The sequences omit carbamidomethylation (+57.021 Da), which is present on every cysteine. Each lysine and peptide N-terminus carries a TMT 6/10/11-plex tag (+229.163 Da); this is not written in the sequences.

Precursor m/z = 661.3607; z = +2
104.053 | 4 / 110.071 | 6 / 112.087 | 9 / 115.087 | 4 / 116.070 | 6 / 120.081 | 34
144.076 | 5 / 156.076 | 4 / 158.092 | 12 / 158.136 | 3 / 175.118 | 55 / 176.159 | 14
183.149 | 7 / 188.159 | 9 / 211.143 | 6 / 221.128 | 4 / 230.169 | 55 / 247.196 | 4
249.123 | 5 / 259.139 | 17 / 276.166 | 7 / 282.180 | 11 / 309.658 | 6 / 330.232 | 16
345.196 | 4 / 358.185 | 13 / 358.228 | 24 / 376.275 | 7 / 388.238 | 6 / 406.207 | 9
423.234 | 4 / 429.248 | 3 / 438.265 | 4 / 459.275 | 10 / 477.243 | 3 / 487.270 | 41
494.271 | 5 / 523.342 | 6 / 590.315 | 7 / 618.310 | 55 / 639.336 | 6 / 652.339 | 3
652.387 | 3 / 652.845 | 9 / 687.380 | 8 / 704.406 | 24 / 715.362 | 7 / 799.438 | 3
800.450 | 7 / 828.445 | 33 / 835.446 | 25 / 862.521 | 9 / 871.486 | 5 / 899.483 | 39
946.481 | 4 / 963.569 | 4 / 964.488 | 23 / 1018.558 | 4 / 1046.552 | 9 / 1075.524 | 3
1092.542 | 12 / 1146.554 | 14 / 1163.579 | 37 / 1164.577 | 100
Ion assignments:
mz,ion
104.05,M immonium
112.09,R-NH3 immonium
120.08,F immonium
158.09,y1-NH3
175.12,y1
183.15,PL-CO internal
211.14,PL internal
221.13,FT-CO internal
230.17,tag ion
249.12,FT internal
259.14,y2-NH3
276.17,y2
282.18,PLA internal
330.23,a1
358.23,b1
406.21,y3-NH3
423.23,y3
429.25,PLAF internal
459.28,a2
477.24,y4-NH3
487.27,b2
494.27,y4
590.32,a3
618.31,b3
652.85,parent-NH3(2+)
687.38,y6-NH3
704.41,y6
715.36,b4
800.45,a5
828.45,b5
835.45,y7
871.49,a6
899.48,b6
946.48,y8-H2O
964.49,y8
1018.56,a7
1046.55,b7
Sequence: QEMPLAFTR [0.99]
Modifications: only the fixed ones
Formula: C56[13C]4H97N14[15N]O16S
Calculated monoisotopic mass: 1320.7063 Da
Mass error: +0.4 ppm
Cleavages seen: 8 of 8
Taxon: Nematostella vectensis

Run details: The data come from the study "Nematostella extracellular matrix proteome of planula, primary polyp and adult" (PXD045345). The sample material stems from Nematostella vectensis. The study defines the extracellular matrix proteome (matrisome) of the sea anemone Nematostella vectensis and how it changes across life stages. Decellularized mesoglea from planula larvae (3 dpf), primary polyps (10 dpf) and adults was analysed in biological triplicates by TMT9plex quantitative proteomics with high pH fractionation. Proteins were cut into peptides with trypsin. Spectra from Q Exactive.